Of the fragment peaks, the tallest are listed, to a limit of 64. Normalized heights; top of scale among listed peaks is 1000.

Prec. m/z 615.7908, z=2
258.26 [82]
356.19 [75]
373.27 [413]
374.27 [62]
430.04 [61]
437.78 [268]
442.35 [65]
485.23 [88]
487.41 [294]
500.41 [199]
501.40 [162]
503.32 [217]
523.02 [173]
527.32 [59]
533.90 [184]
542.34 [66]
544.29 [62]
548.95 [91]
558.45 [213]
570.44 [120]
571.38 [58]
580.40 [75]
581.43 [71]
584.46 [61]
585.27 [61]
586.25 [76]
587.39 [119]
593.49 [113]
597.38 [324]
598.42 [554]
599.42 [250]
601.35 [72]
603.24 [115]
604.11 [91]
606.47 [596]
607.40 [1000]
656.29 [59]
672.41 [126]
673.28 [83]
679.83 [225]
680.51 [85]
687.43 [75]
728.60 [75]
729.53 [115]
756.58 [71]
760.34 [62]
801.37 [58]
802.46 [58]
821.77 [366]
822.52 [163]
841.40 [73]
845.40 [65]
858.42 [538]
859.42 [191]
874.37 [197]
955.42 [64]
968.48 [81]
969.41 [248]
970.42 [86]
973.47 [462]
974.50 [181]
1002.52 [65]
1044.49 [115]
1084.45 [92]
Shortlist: {"WADGNEGKPEK": "secure, 99%"}
Modifications: none
Chemical formula: C53H79N15O19
Theoretical neutral mass: 1229.5677 Da
Observed mass: 1229.567 Da
Termini: one end was not made by the enzyme
Order taken from the database: D3-G4, P9-E10
Fragment matches: y(3) at 373.27; y(4) at 501.40; y(5) at 558.45; y(6) at 687.43; y(7) at 801.37; y(9) at 973.47; y(9)++ at 487.41; y(10) at 1044.49; y(10)++ at 523.02; b(2) at 258.26; b(5) at 544.29; b(10) at 1084.45; b(5)-NH3 at 527.32; b(6)-NH3 at 656.29; y(8) or b(8) at 858.42; precursor-H2O++ at 606.47; y(3) 13C at 374.27; y(9) 13C at 974.50

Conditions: The sample material stems from Chlamydomonas reinhardtii. Proteins were digested with trypsin. Fragmentation mode: CID. Fragment m/z values are accurate only to about 0.5.